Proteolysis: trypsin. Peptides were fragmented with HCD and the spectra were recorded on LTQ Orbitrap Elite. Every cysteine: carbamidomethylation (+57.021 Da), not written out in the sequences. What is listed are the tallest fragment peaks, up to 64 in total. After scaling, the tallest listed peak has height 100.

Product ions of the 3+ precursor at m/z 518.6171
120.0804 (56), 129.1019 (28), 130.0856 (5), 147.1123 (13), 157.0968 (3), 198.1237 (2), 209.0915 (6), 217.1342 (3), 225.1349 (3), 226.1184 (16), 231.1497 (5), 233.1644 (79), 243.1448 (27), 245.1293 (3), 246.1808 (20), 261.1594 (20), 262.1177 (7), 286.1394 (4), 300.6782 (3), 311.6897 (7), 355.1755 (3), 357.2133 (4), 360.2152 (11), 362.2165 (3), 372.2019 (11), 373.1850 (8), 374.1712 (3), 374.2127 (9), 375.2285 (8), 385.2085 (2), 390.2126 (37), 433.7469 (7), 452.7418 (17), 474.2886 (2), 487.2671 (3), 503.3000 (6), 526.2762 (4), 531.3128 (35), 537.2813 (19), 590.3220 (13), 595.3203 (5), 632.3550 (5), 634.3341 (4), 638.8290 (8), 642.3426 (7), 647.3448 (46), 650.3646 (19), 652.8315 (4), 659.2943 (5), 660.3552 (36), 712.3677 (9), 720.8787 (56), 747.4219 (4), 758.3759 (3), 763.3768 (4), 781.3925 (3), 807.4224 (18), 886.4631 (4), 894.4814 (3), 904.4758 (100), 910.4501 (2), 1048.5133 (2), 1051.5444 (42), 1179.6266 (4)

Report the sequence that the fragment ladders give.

Precursor at m/z 518.6171 and 3+, hence neutral mass 1552.829 Da.

y series read C-terminus first; origin at water plus a proton (19.018):
y1 147.1123: +128.0945 = K
y2 246.1808: +99.0685 = V
y4 474.2886: +228.1078 = tentatively D + L/I, or E + V, or M + P, order unknown
y5 531.3128: +57.0242 = G
y6 660.3552: +129.0424 = E
y7 807.4224: +147.0672 = F
y8 904.4758: +97.0534 = P
y9 1051.5444: +147.0686 = F
Step from the final y ion to the whole peptide (MH+): 502.29 = unidentified residues

b ladder, read from the N-terminal end, beginning with a proton (1.007):
b2 261.1594: +260.1521 = tentatively F + L/I, order unknown
b4 503.3000: +242.1406 = tentatively E + L/I, or K + N, order unknown
b5 650.3646: +147.0646 = F
b6 747.4219: +97.0573 = P
b7 894.4814: +147.0595 = F
b ion 1179.6266: +285.1452 = tentatively E + R, or V + W, order unknown
Remainder from the last b ion to MH+ minus water: 356.20 = unidentified residues

Joining the ladders at b 1179.6266 and y 474.2886: 99.07 = V
Joining the ladders at b 1179.6266 and y 246.1808: 129.04 = E

So far the sequence reads <260.1521><242.1406>FPFEGVEVK, with masses in place of the unread parts.

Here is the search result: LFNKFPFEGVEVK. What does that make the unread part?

LF accounts for the 260.1521 gap (calc. 260.152).
NK accounts for the 242.1406 gap (calc. 242.138).
Whole peptide: calculated 1552.829 Da, measured 1552.829.

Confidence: 0.99
Ion assignments:
147.11: y1
246.18: y2
474.29: y4
531.31: y5
660.36: y6
807.42: y7
904.48: y8
452.74: y8^2+
1051.54: y9
526.28: y9^2+
647.34: y11^2+
720.88: y12^2+
261.16: b2
503.30: b4
650.36: b5
747.42: b6
374.21: b6^2+
894.48: b7
1179.63: b10
129.10: y1-18
130.09: y1-17
357.21: y3-18
642.34: y6-18
886.46: y8-18
638.83: y11-17^2+
712.37: y12-17^2+
632.36: b5-18
233.16: a2
157.10: internal GV
217.13: internal FP-28
243.14: internal NK
245.13: internal FP
262.12: internal FN
286.14: internal EGV
374.17: internal PFE
385.21: internal GVEV
390.21: internal FNK
487.27: internal NKFP
537.28: internal FNKF
120.08: imm F